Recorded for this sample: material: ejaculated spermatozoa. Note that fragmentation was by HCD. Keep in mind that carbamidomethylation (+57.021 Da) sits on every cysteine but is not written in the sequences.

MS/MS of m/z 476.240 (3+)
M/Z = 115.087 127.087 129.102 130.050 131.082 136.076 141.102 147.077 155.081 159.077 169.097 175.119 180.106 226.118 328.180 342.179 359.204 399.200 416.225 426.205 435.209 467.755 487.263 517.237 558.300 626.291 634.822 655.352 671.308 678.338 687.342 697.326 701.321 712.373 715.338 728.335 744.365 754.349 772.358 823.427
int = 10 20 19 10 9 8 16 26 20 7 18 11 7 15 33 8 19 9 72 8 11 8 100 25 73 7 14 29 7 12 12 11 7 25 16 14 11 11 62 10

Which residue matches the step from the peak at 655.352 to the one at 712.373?
They sit 57.021 apart, and that matches glycine (G) (residue mass 57.021).

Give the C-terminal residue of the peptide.
Arginine (R).

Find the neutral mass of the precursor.
The neutral mass is 1425.698 Da, from (m/z − 1.00728) × 3.

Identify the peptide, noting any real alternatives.
  ASSRDPTGPAAGPSR | near certain

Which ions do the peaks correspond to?
175.119 (y1); 359.204 (y3); 180.106 (y3++); 416.225 (y4); 487.263 (y5); 558.300 (y6); 655.352 (y7); 328.180 (y7++); 712.373 (y8); 634.822 (y13++); 678.338 (y14++); 159.077 (b2); 517.237 (b5); 715.338 (b7); 772.358 (b8); 435.209 (b9++); 342.179 (y3-NH3); 399.200 (y4-NH3); 697.326 (b7-H2O); 754.349 (b8-H2O); 426.205 (b9-H2O++); 131.082 (a2); 687.342 (a7); 744.365 (a8); 127.087 (int(GP-CO)); 141.102 (int(PA-CO)); 155.081 (int(GP)); 169.097 (int(PA)); 226.118 (int(GPA))